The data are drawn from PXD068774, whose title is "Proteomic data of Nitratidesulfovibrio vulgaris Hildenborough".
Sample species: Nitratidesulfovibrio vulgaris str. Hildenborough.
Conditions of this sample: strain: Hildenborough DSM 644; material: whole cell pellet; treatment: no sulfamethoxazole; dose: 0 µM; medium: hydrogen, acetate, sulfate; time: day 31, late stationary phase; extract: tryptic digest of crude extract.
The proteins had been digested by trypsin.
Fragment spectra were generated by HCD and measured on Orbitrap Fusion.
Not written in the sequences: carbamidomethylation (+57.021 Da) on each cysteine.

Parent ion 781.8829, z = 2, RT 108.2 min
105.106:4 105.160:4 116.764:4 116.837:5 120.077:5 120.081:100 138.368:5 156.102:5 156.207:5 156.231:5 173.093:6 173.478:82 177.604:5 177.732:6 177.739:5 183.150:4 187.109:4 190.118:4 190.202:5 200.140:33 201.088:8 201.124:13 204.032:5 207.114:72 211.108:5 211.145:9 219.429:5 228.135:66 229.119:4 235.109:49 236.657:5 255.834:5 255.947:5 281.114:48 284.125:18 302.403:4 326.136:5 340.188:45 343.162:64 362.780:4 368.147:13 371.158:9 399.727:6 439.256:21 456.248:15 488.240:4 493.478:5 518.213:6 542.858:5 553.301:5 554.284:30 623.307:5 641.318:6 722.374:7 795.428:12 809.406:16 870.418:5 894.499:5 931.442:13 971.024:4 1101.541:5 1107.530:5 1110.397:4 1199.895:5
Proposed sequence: NLDLPLEVDSVSFD [near certain]
Modified residues: none | Molecular formula: C69H107N15O26 | Theoretical neutral mass: 1561.7512 Da | Precursor error: +0.1 ppm | Backbone bonds with an ion: 8 of 13 | Taxon: Nitratidesulfovibrio vulgaris | Precursor neutral mass: 1561.751 Da
Identified fragments:
281.114: y_2
368.147: y_3
1107.530: y_10
228.135: b_2
343.162: b_3
456.248: b_4
553.301: b_5
795.428: b_7
894.499: b_8
211.108: b_2-NH3
326.136: b_3-NH3
200.140: a_2
340.188: internal PLE
439.256: internal LDLP
554.284: internal PLEVD
641.318: internal PLEVDS
120.081: immonium F